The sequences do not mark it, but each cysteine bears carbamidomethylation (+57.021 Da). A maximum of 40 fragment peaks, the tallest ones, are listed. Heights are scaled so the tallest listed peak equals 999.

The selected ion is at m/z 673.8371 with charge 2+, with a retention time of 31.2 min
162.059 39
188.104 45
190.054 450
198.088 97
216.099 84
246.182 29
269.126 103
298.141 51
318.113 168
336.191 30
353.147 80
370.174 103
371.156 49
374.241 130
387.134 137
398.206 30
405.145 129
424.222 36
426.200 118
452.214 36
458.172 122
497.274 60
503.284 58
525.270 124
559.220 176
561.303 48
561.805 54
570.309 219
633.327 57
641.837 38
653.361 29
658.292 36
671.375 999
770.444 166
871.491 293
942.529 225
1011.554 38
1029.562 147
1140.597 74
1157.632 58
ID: [Acetyl]-M[Oxidation]QSATVPAEGAVK
Probability: 99%
Alternatives: nothing close
PTMs: acetylation on the N-terminus and oxidation on M1
Precursor error: +3.6 ppm
Share of listed intensity explained: 86%
Bonds covered: 9 of 12
Protein: LIM/homeobox protein Lhx4 (LHX4, Q969G2)
Position in protein: 2-14
Protein's organism: Homo sapiens
Measured neutral mass: 1345.660 Da
Order not shown by the fragments: P7-A8, G10-A11, V12-K13
Fragment assignments: y2 +VK = 246.182, y4 +GA = 374.241, y5 +E = 503.284, y7 +PA = 671.375, y7 2+ = 336.191, y8 +V = 770.444, y9 +T = 871.491, y10 +A = 942.529, y11 +S = 1029.562, b1 +[Acetyl]-M[Oxidation] = 190.054, b2 +Q = 318.113, b3 +S = 405.145, y7-H2O = 653.361, y11-H2O = 1011.554, y12-NH3 = 1140.597, y12-H2O 2+ = 570.309, b3-H2O = 387.134, b4-H2O = 458.172, b5-H2O = 559.220, b6-H2O = 658.292, a1 = 162.059, precursor-CH4SO 2+ = 641.837, internal QS-CO = 188.104, internal QS-H2O = 198.088, internal QS = 216.099, internal PAE = 298.141, internal PAEGA = 426.200, internal PAEGAV = 525.270

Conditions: Taxonomy: Homo sapiens. The protease used was trypsin. Ion dissociation was performed by HCD.